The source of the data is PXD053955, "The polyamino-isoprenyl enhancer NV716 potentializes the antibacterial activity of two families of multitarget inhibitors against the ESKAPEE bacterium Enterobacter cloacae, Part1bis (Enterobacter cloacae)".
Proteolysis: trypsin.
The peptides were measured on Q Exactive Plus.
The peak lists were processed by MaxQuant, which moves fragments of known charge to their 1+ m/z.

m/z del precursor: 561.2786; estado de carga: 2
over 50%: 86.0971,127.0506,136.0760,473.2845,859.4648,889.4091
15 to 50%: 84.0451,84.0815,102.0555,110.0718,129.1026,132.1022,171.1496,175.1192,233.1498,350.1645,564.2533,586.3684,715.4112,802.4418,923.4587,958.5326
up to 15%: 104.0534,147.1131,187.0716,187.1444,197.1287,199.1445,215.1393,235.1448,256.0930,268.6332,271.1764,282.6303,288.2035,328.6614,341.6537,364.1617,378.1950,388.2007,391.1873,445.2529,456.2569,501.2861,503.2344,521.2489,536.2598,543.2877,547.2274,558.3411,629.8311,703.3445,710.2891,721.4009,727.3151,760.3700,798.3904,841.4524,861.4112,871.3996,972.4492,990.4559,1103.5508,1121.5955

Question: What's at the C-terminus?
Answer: That is leucine or isoleucine (L/I).

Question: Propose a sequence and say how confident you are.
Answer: KAGMLSDGETL [0.99]

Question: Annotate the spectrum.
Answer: 86.0971 imm L/I, 889.4091 b9, 233.1498 y2, 132.1022 y1, 84.0815 imm K-NH3, 102.0555 imm E, 84.0451 imm E-H2O, 760.3700 b8, 990.4559 b10, 972.4492 b10-H2O, 501.2861 b5, 703.3445 b7, 215.1393 y2-H2O, 104.0534 imm M, 861.4112 a9, 871.3996 b9-H2O, 388.2007 b4

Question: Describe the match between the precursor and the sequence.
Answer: theoretical_mz=561.2790; error=-0.7 ppm.

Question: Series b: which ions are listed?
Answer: b4, b5, b7, b8, b9 and b10.

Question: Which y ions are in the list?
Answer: y1 and y2.